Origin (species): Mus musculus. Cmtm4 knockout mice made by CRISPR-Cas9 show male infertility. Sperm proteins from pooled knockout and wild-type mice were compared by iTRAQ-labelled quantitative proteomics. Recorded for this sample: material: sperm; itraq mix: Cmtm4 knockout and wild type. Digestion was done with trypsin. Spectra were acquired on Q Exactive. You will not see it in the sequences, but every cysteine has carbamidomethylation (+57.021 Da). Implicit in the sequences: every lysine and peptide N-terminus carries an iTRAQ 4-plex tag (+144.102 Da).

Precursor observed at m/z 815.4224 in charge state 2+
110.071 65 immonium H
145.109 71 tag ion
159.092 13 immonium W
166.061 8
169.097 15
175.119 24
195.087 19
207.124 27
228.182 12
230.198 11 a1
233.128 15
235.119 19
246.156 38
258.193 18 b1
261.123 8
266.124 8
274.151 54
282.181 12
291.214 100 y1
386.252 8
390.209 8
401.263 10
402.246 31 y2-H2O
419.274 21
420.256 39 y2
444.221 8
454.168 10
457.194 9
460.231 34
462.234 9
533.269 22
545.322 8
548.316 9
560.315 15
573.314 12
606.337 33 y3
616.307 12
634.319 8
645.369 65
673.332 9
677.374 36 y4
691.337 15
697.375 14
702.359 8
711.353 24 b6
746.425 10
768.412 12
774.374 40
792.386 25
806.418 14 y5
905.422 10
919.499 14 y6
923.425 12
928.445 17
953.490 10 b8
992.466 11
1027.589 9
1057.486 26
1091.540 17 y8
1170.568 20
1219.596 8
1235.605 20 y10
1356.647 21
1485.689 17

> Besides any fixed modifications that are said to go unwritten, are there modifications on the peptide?
No, none to report.

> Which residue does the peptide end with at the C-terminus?
Lysine, symbol K.

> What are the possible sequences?
LHGSGDLEAWEK (prob. 0.99)